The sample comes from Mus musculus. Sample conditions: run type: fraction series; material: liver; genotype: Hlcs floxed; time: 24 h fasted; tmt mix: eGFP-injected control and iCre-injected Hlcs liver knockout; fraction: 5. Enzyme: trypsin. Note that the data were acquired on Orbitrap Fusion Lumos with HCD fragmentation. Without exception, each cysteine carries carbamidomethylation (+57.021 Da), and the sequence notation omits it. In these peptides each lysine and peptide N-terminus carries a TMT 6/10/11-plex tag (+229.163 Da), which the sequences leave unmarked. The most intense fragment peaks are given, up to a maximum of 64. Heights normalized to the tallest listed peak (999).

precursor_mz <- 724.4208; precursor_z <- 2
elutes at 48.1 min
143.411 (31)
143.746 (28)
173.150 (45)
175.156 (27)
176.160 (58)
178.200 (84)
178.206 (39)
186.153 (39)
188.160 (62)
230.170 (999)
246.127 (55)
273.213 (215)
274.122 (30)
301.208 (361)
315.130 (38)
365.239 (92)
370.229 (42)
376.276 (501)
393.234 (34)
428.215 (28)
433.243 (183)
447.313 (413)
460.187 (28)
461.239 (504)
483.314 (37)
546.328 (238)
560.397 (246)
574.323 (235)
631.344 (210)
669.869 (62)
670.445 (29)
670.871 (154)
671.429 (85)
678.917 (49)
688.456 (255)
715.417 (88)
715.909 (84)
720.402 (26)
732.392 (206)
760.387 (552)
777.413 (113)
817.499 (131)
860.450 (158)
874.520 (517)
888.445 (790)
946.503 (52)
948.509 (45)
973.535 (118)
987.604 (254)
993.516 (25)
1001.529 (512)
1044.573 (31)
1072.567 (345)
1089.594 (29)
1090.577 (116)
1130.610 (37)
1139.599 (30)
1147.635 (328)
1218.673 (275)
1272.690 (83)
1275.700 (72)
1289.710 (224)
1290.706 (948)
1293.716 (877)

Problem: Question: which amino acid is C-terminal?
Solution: The residue is lysine (K).

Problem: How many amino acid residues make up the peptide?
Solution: Number of residues: 9.

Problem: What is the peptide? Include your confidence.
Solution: ACLGEQLAK (very high)

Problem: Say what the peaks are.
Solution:
- 230.170: intact tag
- 246.127: int CL-28
- 273.213: a1
- 274.122: int CL
- 301.208: b1
- 315.130: int GEQ
- 376.276: y1
- 428.215: int LGEQ
- 433.243: a2
- 447.313: y2
- 460.187: int CLGE
- 461.239: b2
- 546.328: a3
- 560.397: y3
- 574.323: b3
- 631.344: b4
- 670.445: y4-18
- 671.429: y4-17
- 688.456: y4
- 715.417: p-18(2+)
- 715.909: p-17(2+)
- 732.392: a5
- 760.387: b5
- 817.499: y5
- 860.450: a6
- 874.520: y6
- 888.445: b6
- 973.535: a7
- 987.604: y7
- 1001.529: b7
- 1044.573: a8
- 1072.567: b8
- 1130.610: y8-17
- 1147.635: y8